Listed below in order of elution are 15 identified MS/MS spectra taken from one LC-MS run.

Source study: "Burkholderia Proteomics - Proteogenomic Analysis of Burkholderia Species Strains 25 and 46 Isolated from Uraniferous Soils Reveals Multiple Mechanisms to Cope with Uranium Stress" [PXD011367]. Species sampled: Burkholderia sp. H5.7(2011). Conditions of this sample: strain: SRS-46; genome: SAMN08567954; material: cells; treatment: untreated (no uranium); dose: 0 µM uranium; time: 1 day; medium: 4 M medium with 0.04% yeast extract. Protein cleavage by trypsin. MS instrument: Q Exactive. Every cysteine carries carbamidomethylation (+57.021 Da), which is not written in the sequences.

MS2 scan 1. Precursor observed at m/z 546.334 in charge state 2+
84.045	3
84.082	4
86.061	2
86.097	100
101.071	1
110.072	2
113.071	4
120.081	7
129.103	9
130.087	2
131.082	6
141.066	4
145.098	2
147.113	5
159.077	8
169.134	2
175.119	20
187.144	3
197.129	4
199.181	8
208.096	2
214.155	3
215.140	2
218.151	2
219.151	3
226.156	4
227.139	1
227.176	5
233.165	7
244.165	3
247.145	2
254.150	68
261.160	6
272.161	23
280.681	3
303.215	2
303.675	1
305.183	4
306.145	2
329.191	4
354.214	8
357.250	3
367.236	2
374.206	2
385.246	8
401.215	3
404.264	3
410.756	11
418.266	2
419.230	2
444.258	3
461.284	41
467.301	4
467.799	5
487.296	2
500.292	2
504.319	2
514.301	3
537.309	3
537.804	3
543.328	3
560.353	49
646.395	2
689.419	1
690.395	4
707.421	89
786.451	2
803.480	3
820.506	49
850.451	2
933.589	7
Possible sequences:
1. GTILFVGTKR | 99%
PTMs: none | Molecular formula: C50H86N14O13
Peaks accounted for: 84.082 -> imm K-NH3 | 86.097 -> imm L/I | 120.081 -> imm F | 131.082 -> a2 | 141.066 -> b2-H2O | 159.077 -> b2 | 175.119 -> y1 | 187.144 -> int. TI-CO | 197.129 -> int. TI-H2O | 199.181 -> int. IL-CO | 215.140 -> int. TI | 219.151 -> int. FV-CO | 227.176 -> int. IL | 233.165 -> int. LF-CO | 244.165 -> a3 | 247.145 -> int. FV | 254.150 -> b3-H2O | 261.160 -> int. LF | 272.161 -> b3 | 280.681 -> y5(2+) | 303.215 -> y2 | 354.214 -> y6(2+) | 357.250 -> a4 | 367.236 -> b4-H2O | 385.246 -> b4 | 404.264 -> y3 | 410.756 -> y7(2+) | 444.258 -> y4-NH3 | 461.284 -> y4 | 467.301 -> y8(2+) | 467.799 -> y8(2+) isotope | 514.301 -> b5-H2O | 543.328 -> y5-NH3 | 560.353 -> y5 | 690.395 -> y6-NH3 | 707.421 -> y6 | 803.480 -> y7-NH3 | 820.506 -> y7 | 933.589 -> y8

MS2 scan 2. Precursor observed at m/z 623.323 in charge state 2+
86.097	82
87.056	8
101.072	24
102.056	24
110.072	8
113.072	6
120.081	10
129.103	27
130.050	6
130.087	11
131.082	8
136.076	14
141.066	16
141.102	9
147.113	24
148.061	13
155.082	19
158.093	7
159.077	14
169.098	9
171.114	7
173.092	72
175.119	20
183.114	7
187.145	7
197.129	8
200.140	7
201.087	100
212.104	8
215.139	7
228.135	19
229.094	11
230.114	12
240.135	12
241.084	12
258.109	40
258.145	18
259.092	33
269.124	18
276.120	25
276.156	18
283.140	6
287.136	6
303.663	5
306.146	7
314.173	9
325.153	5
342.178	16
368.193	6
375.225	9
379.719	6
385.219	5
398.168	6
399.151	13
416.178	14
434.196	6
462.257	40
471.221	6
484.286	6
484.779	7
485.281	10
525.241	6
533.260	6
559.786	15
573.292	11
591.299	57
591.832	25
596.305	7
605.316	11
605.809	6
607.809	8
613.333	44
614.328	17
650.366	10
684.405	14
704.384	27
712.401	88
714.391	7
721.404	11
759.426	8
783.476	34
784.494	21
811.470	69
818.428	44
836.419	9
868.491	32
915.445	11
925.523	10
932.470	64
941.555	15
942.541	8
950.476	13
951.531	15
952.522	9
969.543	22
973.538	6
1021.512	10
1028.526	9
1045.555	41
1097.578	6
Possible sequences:
1. AELNNIESVEK | 99%
PTMs: none | Molecular formula: C52H88N14O21
Peaks accounted for: 86.097 -> imm L/I | 87.056 -> imm N | 102.056 -> imm E | 129.103 -> y1-H2O | 130.087 -> y1-NH3 | 147.113 -> y1 | 173.092 -> a2 | 201.087 -> b2 | 258.145 -> y2-H2O | 276.156 -> y2 | 314.173 -> b3 | 342.178 -> int. LNN | 375.225 -> y3 | 462.257 -> y4 | 471.221 -> int. ELNN | 573.292 -> y5-H2O | 591.299 -> y5 | 704.384 -> y6 | 818.428 -> y7 | 915.445 -> y8-NH3 | 932.470 -> y8 | 1028.526 -> y9-NH3 | 1045.555 -> y9

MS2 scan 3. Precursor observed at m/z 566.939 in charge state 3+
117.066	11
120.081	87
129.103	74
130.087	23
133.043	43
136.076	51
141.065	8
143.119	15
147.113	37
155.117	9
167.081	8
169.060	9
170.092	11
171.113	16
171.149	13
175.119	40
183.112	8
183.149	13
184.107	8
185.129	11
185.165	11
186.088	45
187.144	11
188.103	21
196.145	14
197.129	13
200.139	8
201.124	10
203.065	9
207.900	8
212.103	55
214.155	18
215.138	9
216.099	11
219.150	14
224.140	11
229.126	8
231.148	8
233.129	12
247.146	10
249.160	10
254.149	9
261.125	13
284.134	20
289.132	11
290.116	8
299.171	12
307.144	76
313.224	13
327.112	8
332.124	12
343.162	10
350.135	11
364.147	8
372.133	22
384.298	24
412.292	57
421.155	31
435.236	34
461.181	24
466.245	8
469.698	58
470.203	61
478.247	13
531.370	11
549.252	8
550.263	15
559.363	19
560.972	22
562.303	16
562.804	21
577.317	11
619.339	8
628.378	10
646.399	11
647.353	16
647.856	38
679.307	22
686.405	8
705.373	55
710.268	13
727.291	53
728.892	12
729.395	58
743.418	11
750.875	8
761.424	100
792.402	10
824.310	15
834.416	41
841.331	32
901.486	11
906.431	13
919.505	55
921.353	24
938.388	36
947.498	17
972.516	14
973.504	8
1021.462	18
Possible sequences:
1. KIAVFSDPNCPYCK | 99%
PTMs: only the fixed ones | Molecular formula: C75H115N19O22S2
Peaks accounted for: 120.081 -> imm F | 129.103 -> y1-H2O | 130.087 -> y1-NH3 | 133.043 -> imm C(cam) | 136.076 -> imm Y | 147.113 -> y1 | 284.134 -> y4(2+) | 289.132 -> y2-H2O | 290.116 -> y2-NH3 | 307.144 -> y2 | 313.224 -> b3 | 332.124 -> int. FSD-H2O | 350.135 -> int. FSD | 364.147 -> y5(2+) | 372.133 -> int. PNC | 384.298 -> a4 | 412.292 -> b4 | 421.155 -> int. CPY | 461.181 -> y7-NH3(2+) | 469.698 -> y7(2+) | 470.203 -> y3 | 478.247 -> b9-NH3(2+) | 531.370 -> a5 | 549.252 -> y4-H2O | 559.363 -> b5 | 628.378 -> b6-H2O | 646.399 -> b6 | 710.268 -> y5-NH3 | 727.291 -> y5 | 743.418 -> b7-H2O | 761.424 -> b7 | 824.310 -> y6-NH3 | 841.331 -> y6 | 921.353 -> y7-NH3 | 938.388 -> y7 | 972.516 -> b9
Another precursor seems to contribute: LDNLEDPYR (2+, m/z 567.78): 175.119 -> y1 | 343.162 -> b3 | 435.236 -> y3 | 550.263 -> y4 | 679.307 -> y5 | 906.431 -> y7 | 1021.462 -> y8

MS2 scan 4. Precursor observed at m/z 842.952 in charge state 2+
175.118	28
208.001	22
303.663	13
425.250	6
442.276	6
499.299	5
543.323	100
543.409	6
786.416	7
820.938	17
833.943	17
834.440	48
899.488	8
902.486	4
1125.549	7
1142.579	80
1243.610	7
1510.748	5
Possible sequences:
1. RLNSVSELQDTPAVR | 90%
PTMs: none | Molecular formula: C70H121N23O25
Peaks accounted for: 175.118 -> y1 | 425.250 -> y4-NH3 | 442.276 -> y4 | 543.323 -> y5 | 786.416 -> b7 | 833.943 -> precursor-H2O(2+) | 834.440 -> precursor-NH3(2+) | 899.488 -> b8 | 1125.549 -> b10-NH3 | 1142.579 -> b10 | 1243.610 -> b11

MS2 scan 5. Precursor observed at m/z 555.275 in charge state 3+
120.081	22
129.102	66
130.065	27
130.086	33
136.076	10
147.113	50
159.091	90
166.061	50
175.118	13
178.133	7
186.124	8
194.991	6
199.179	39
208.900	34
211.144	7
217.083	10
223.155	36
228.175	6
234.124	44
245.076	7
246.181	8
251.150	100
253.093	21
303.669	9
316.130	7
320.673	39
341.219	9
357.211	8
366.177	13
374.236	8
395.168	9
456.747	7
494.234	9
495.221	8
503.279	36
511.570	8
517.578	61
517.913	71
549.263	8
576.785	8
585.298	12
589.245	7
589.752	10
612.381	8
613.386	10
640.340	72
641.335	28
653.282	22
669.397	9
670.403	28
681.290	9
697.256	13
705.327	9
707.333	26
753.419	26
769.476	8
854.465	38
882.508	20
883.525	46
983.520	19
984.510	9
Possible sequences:
1. LHDEWETLHEQVK | 99%
PTMs: none | Molecular formula: C74H110N20O24
Peaks accounted for: 129.102 -> y1-H2O | 130.086 -> y1-NH3 | 147.113 -> y1 | 159.091 -> imm W | 217.083 -> int. DE-CO | 223.155 -> a2 | 245.076 -> int. DE | 246.181 -> y2 | 251.150 -> b2 | 253.093 -> int. HD | 316.130 -> int. EW | 320.673 -> y5(2+) | 357.211 -> y3-NH3 | 366.177 -> b3 | 374.236 -> y3 | 395.168 -> int. HEQ | 494.234 -> int. HEQV | 495.221 -> b4 | 503.279 -> y4 | 517.578 -> y12(3+) | 517.913 -> y12(3+) isotope | 549.263 -> precursor-H2O(3+) | 576.785 -> y9-NH3(2+) | 585.298 -> y9(2+) | 640.340 -> y5 | 681.290 -> b5 | 707.333 -> y11(2+) | 753.419 -> y6 | 854.465 -> y7 | 983.520 -> y8

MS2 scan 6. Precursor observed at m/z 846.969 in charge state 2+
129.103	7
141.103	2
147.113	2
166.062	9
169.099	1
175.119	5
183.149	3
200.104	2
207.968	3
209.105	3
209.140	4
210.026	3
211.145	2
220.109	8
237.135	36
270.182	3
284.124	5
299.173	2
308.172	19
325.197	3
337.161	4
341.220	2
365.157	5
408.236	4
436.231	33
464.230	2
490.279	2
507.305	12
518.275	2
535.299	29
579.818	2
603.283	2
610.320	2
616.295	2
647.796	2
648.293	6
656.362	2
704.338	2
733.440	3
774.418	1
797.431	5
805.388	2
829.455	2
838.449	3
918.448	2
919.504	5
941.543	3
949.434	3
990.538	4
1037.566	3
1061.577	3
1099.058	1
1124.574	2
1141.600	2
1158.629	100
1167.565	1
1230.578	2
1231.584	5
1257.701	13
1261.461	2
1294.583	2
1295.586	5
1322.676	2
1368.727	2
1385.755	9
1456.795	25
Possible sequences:
1. VHAQVPAAGELAIFNR | 99%
PTMs: none | Molecular formula: C76H121N23O21
Peaks accounted for: 141.103 -> int. PA-CO | 169.099 -> int. PA | 175.119 -> y1 | 200.104 -> int. AQ | 209.105 -> int. HA | 209.140 -> a2 | 237.135 -> b2 | 299.173 -> int. AQV | 308.172 -> b3 | 337.161 -> int. HAQ | 408.236 -> a4 | 436.231 -> b4 | 507.305 -> a5 | 518.275 -> b5-NH3 | 535.299 -> b5 | 579.818 -> y11(2+) | 733.440 -> y6 | 797.431 -> y15(2+) | 838.449 -> precursor-NH3(2+) | 919.504 -> y8 | 990.538 -> y9 | 1061.577 -> y10 | 1141.600 -> y11-NH3 | 1158.629 -> y11 | 1257.701 -> b13 | 1368.727 -> y13-NH3 | 1385.755 -> y13 | 1456.795 -> y14

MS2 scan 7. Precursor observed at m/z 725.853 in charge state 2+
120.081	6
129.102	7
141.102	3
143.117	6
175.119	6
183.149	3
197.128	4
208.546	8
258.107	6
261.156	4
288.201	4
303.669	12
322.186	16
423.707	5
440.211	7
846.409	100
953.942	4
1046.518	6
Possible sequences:
1. AGEFSIPPNTDFR | 90%
PTMs: none | Molecular formula: C65H95N17O21
Peaks accounted for: 120.081 -> imm F | 175.119 -> y1 | 258.107 -> b3 | 322.186 -> y2 | 423.707 -> y7(2+) | 846.409 -> y7 | 1046.518 -> y9

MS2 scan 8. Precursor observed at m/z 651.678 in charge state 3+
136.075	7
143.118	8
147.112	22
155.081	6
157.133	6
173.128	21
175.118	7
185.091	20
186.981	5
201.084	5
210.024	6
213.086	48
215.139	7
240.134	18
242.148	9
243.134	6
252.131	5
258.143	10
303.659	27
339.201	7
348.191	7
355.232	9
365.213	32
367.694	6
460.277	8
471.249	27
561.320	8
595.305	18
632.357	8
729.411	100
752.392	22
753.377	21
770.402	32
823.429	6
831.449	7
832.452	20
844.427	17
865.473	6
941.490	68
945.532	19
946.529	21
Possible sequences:
1. QILQETGLEPDPATLAEK | 99%
PTMs: none | Molecular formula: C85H141N21O31
Peaks accounted for: 147.112 -> y1 | 185.091 -> int. PD-CO | 213.086 -> int. PD | 215.139 -> int. TL | 242.148 -> b2 | 243.134 -> int. LE | 258.143 -> y2-H2O | 355.232 -> b3 | 365.213 -> y7(2+) | 460.277 -> y4 | 471.249 -> y9(2+) | 561.320 -> y5 | 595.305 -> b5-NH3 | 632.357 -> y6 | 729.411 -> y7 | 752.392 -> b7-H2O | 753.377 -> b7-NH3 | 770.402 -> b7 | 844.427 -> y8 | 865.473 -> b8-H2O | 941.490 -> y9

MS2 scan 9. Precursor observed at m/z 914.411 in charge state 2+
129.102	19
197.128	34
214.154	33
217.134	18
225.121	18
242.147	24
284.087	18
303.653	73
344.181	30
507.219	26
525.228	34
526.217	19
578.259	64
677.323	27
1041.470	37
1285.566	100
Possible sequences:
1. QLEGDPFSNYVAMNDK | 90%
PTMs: none | Molecular formula: C79H118N20O28S
Peaks accounted for: 129.102 -> y1-H2O | 214.154 -> a2 | 225.121 -> b2-NH3 | 242.147 -> b2 | 507.219 -> y4 | 525.228 -> b5-H2O | 526.217 -> b5-NH3 | 578.259 -> y5 | 677.323 -> y6 | 1041.470 -> y9 | 1285.566 -> y11

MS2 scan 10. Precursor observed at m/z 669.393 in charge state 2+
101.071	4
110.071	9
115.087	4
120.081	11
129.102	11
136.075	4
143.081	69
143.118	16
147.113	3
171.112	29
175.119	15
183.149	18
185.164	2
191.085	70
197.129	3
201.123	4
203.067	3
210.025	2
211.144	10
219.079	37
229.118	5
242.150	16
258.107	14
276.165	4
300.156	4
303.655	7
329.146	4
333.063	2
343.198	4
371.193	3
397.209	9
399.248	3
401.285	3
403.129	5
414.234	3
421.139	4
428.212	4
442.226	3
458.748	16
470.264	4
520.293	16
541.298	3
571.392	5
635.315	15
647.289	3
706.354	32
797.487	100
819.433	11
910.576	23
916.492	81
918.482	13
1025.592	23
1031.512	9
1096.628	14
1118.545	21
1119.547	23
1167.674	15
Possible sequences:
1. VAAADLPEGLLLR | 99%
PTMs: none | Molecular formula: C60H104N16O18
Peaks accounted for: 143.118 -> a2 | 171.112 -> b2 | 175.119 -> y1 | 242.150 -> b3 | 258.107 -> int. AAD | 300.156 -> int. ADL | 329.146 -> int. AAAD | 371.193 -> int. AADL | 397.209 -> int. ADLP | 399.248 -> y7(2+) | 401.285 -> y3 | 428.212 -> b5 | 541.298 -> b6 | 571.392 -> y5 | 797.487 -> y7 | 910.576 -> y8 | 1025.592 -> y9 | 1096.628 -> y10 | 1167.674 -> y11
Another precursor seems to contribute: SMSDPIADMLTR (2+, m/z 668.82): 219.079 -> b2 | 276.165 -> y2 | 421.139 -> b4 | 520.293 -> y4 | 635.315 -> y5 | 706.354 -> y6 | 819.433 -> y7 | 916.492 -> y8 | 1031.512 -> y9 | 1118.545 -> y10

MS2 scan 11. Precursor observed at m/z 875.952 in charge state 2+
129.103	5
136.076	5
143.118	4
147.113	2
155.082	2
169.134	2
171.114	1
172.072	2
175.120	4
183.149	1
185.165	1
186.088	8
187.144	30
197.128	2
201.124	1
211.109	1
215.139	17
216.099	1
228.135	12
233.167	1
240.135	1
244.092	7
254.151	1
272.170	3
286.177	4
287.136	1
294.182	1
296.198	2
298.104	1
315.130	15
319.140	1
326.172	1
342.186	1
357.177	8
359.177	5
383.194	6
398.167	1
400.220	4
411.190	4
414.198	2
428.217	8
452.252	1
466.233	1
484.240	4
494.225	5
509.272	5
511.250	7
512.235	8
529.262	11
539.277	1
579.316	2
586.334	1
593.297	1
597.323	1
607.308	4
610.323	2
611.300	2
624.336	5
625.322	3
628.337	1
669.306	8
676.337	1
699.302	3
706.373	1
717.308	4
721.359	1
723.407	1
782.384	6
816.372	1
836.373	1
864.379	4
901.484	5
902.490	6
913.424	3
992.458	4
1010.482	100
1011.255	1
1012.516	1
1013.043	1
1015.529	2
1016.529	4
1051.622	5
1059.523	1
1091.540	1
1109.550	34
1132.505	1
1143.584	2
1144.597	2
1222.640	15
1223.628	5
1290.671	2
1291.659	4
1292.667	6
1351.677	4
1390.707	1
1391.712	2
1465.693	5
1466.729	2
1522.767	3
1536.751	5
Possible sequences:
1. TIANEIVPMLCGSAFK | 99%
PTMs: only the fixed ones | Molecular formula: C77H127N19O23S2
Peaks accounted for: 129.103 -> y1-H2O | 147.113 -> y1 | 186.088 -> int. AN | 187.144 -> a2 | 197.128 -> b2-H2O | 215.139 -> b2 | 216.099 -> int. GSA | 244.092 -> int. NE | 286.177 -> b3 | 294.182 -> y2 | 315.130 -> int. ANE | 342.186 -> int. PML | 357.177 -> int. NEI | 383.194 -> b4-NH3 | 400.220 -> b4 | 428.217 -> int. IANE | 452.252 -> y4 | 509.272 -> y5 | 511.250 -> b5-H2O | 512.235 -> b5-NH3 | 529.262 -> b5 | 624.336 -> b6-H2O | 625.322 -> b6-NH3 | 669.306 -> y6 | 676.337 -> y12(2+) | 723.407 -> b7-H2O | 782.384 -> y7 | 913.424 -> y8 | 1010.482 -> y9 | 1091.540 -> y10-H2O | 1109.550 -> y10 | 1222.640 -> y11 | 1351.677 -> y12 | 1536.751 -> y14

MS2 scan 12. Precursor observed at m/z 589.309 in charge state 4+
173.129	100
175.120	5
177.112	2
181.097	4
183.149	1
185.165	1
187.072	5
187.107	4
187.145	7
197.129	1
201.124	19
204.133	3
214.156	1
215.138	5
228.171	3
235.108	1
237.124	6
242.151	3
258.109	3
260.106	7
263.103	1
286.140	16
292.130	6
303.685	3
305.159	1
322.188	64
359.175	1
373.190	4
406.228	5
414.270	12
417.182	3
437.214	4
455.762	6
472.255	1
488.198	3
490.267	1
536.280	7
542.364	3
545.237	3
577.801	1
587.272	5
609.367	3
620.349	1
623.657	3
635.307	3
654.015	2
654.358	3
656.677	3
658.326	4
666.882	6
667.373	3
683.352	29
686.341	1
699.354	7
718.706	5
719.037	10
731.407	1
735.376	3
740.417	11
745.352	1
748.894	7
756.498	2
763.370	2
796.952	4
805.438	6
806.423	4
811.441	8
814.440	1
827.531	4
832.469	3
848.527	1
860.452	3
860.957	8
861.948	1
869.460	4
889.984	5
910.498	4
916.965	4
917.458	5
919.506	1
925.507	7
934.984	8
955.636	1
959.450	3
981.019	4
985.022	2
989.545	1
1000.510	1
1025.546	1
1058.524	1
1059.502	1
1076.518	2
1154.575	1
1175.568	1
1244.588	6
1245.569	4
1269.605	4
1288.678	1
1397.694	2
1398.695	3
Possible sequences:
1. TVADVMQLVKDEDVKFVDFR | 99%
PTMs: none | Molecular formula: C105H168N26O33S
Peaks accounted for: 173.129 -> a2 | 175.120 -> y1 | 187.072 -> int. AD | 201.124 -> b2 | 214.156 -> int. QL-CO | 228.171 -> int. VK | 235.108 -> int. DF-CO | 242.151 -> int. QL | 260.106 -> int. MQ | 263.103 -> int. DF | 286.140 -> int. VAD | 305.159 -> y2-NH3 | 322.188 -> y2 | 359.175 -> int. VMQ | 373.190 -> int. MQL | 406.228 -> y6(2+) | 417.182 -> int. ADVM | 437.214 -> y3 | 455.762 -> y7(2+) | 472.255 -> int. VMQL | 488.198 -> int. KDED | 490.267 -> int. DVKF | 536.280 -> y4 | 577.801 -> y9(2+) | 623.657 -> y15(3+) | 635.307 -> y10(2+) | 656.677 -> y16(3+) | 683.352 -> y5 | 699.354 -> y11(2+) | 718.706 -> y18(3+) | 719.037 -> y18(3+) isotope | 745.352 -> b7 | 748.894 -> y12(2+) | 763.370 -> b14-H2O(2+) | 805.438 -> y13(2+) | 811.441 -> y6 | 860.452 -> y14-H2O(2+) | 860.957 -> y14-NH3(2+) | 869.460 -> y14(2+) | 910.498 -> y7 | 934.984 -> y15(2+) | 1025.546 -> y8 | 1154.575 -> y9 | 1269.605 -> y10 | 1397.694 -> y11 | 1398.695 -> y11 isotope
Another precursor seems to contribute: ITYQADALFDFDKATLKPLGK (4+, m/z 589.57): 204.133 -> y2 | 215.138 -> b2 | 414.270 -> y4 | 542.364 -> y5 | 756.498 -> y7 | 827.531 -> y8 | 955.636 -> y9

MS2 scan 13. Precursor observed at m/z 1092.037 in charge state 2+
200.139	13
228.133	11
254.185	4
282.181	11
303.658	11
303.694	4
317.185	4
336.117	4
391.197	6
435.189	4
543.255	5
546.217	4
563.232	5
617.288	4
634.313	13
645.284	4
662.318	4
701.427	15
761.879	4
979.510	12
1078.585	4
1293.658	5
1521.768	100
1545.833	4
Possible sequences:
1. NLYDGVPMSQVYDSAILAAR | 90%
PTMs: none | Molecular formula: C96H151N25O31S
Peaks accounted for: 200.139 -> a2 | 228.133 -> b2 | 336.117 -> int. YDG | 391.197 -> b3 | 435.189 -> int. YDGV | 543.255 -> int. PMSQV | 546.217 -> b5-NH3 | 634.313 -> a6 | 645.284 -> b6-NH3 | 662.318 -> b6 | 701.427 -> y7 | 979.510 -> y9 | 1078.585 -> y10 | 1521.768 -> y14

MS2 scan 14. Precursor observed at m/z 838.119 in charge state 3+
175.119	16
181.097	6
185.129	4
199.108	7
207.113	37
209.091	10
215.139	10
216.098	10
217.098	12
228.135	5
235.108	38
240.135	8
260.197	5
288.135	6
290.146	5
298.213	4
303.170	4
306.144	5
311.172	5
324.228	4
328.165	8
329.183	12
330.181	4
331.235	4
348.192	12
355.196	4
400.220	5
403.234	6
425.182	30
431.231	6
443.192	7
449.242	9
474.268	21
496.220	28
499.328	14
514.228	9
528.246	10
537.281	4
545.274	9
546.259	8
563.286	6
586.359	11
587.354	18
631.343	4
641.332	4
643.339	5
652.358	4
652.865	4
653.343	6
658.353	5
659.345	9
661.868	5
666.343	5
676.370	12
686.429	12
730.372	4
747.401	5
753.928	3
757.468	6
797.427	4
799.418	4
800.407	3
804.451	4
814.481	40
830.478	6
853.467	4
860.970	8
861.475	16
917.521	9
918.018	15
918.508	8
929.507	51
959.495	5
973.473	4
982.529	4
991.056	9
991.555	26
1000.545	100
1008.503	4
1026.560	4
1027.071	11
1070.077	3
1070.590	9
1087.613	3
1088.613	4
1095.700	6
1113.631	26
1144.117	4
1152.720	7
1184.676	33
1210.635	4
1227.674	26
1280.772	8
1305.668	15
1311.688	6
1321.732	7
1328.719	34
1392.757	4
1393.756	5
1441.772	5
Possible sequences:
1. EPFSAFINTLAHPSAVMISPAALK | 99%
PTMs: none | Molecular formula: C116H182N28O32S
Peaks accounted for: 199.108 -> a2 | 209.091 -> b2-H2O | 260.197 -> y2 | 331.235 -> y3 | 443.192 -> b4-H2O | 499.328 -> y5 | 514.228 -> b5-H2O | 586.359 -> y6 | 652.358 -> y13-H2O(2+) | 652.865 -> y13-NH3(2+) | 830.478 -> y8 | 860.970 -> y17(2+) | 861.475 -> y17(2+) isotope | 917.521 -> y18(2+) | 918.018 -> y18(2+) isotope | 982.529 -> y19-NH3(2+) | 991.056 -> y19(2+) | 1026.560 -> y20(2+) | 1070.077 -> y21(2+) | 1070.590 -> y11-NH3 | 1087.613 -> y11 | 1088.613 -> y11 isotope | 1184.676 -> y12 | 1321.732 -> y13 | 1392.757 -> y14 | 1393.756 -> y14 isotope

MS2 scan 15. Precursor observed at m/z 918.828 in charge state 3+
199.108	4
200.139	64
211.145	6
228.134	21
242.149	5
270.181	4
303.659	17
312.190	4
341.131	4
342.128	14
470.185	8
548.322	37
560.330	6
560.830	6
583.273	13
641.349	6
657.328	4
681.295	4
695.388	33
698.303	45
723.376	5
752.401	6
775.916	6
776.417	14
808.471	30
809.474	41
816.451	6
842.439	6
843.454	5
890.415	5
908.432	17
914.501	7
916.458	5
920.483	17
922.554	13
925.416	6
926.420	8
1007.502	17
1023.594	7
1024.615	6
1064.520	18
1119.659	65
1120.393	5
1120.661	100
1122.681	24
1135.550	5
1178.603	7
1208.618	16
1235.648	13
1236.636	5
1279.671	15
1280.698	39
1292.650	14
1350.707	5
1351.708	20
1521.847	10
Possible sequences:
1. NIPDEQLDPLVGIACPTILFPYLR | 90%
PTMs: only the fixed ones | Molecular formula: C127H200N30O36S
Peaks accounted for: 200.139 -> a2 | 228.134 -> b2 | 242.149 -> int. GIA | 270.181 -> int. LVG | 312.190 -> int. PTI | 342.128 -> int. PDE | 470.185 -> int. PDEQ | 548.322 -> y4 | 560.330 -> y9(2+) | 560.830 -> y9(2+) isotope | 583.273 -> int. PDEQL | 695.388 -> y5 | 752.401 -> y13-NH3(2+) | 808.471 -> y6 | 925.416 -> b8 | 1119.659 -> y9 | 1135.550 -> b10 | 1279.671 -> y10 | 1350.707 -> y11